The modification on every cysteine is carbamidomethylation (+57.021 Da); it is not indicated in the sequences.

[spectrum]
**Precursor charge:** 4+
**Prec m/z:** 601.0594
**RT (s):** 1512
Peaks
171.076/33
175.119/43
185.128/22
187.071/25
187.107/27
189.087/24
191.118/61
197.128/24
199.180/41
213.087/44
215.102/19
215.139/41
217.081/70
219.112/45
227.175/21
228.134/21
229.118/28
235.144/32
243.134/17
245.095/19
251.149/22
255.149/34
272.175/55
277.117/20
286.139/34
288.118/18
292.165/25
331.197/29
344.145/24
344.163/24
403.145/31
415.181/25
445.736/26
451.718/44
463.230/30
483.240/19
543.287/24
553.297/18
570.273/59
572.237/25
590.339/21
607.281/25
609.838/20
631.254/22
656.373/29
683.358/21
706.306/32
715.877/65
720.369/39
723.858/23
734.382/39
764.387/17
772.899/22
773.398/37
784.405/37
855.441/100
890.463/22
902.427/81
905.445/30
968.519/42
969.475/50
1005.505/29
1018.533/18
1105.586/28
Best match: TDADVEILNPDLHIATISGNHR
Reliability: 99%
Alternatives: n/a
Chemical formula: C102H165N31O36 | Precursor mass error: +2.1 ppm | Share of listed intensity explained: 39% | From protein: DNA-directed RNA polymerase subunit alpha (rpoA, L7VMW6) | Measured neutral mass: 2400.208 Da | Order taken from the database: T1-D2, V5-E6, P10-D11, G19-H21
Assignments: 175.119 -> y(1)+; 189.087 -> a(2)+; 217.081 -> b(2)+; 286.139 -> internal ADV; 288.118 -> b(3)+; 344.145 -> internal DVE; 403.145 -> b(4)+; 415.181 -> internal ADVE; 463.230 -> internal PDLH; 483.240 -> y(4)+; 553.297 -> y(10)++; 570.273 -> y(5)+; 609.838 -> y(11)++; 631.254 -> b(6)+; 683.358 -> y(6)+; 715.877 -> y(13)++; 764.387 -> y(14)-NH3++; 772.899 -> y(14)++; 773.398 -> y(14)++ 13C; 784.405 -> y(7)+; 855.441 -> y(8)+; 968.519 -> y(9)+; 1105.586 -> y(10)+

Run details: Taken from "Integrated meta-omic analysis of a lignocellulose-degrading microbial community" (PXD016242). The sample: organism: SEM1b microbial consortium (Ruminiclostridium thermocellum, Coprothermobacter proteolyticus, Methanothermobacter thermautotrophicus and others); material: cells from culture; medium: spruce cellulose medium; time: 18 h. Proteins were subjected to digestion with trypsin. Fragment spectra were generated by HCD and measured on Q Exactive.